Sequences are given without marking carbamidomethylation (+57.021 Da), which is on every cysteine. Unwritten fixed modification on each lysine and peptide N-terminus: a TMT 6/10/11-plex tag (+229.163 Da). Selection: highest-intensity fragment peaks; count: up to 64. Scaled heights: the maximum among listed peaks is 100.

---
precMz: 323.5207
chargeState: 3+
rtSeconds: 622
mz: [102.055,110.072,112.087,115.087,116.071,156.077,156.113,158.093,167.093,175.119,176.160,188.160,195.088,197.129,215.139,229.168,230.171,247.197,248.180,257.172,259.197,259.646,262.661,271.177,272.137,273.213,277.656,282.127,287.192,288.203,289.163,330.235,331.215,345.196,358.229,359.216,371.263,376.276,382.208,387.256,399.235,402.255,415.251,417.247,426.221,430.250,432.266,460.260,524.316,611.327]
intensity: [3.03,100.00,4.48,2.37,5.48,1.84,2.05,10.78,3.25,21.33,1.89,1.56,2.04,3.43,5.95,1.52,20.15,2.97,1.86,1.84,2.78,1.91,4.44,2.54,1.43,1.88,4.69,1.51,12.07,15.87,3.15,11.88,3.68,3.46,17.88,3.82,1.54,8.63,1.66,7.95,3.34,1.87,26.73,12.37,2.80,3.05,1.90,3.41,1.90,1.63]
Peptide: GAGHEIR, 99%
PTMs: only the fixed ones | Mass error: +0.1 ppm | Backbone bonds with an ion: 6 of 6 | Protein: CYFIP-related Rac1 interactor B (CYRIB, Q9NUQ9) | Organism: Homo sapiens | Measured neutral mass: 967.540 Da
What each peak is:
immonium E: 102.055
immonium H: 110.072
immonium R-NH3: 112.087
y1-NH3: 158.093
int(GH-CO): 167.093
y1: 175.119
int(GH): 195.088
tag ion: 230.171
a1: 259.197
y2-NH3: 271.177
y4^2: 277.656
b1: 287.192
y2: 288.203
a2: 330.235
b2: 358.229
a3: 387.256
y3-H2O: 399.235
b3: 415.251
y3: 417.247
y5: 611.327

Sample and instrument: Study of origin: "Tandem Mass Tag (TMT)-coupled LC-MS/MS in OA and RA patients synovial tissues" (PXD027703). The biological material was derived from Homo sapiens. Experimental condition: run type: fraction series; material: synovial tissue; mixed groups: rheumatoid arthritis pools and osteoarthritis pools; extract: high pH reversed-phase peptide fraction. Proteolysis was carried out with trypsin. Precursors were fragmented using HCD; instrument: Q Exactive.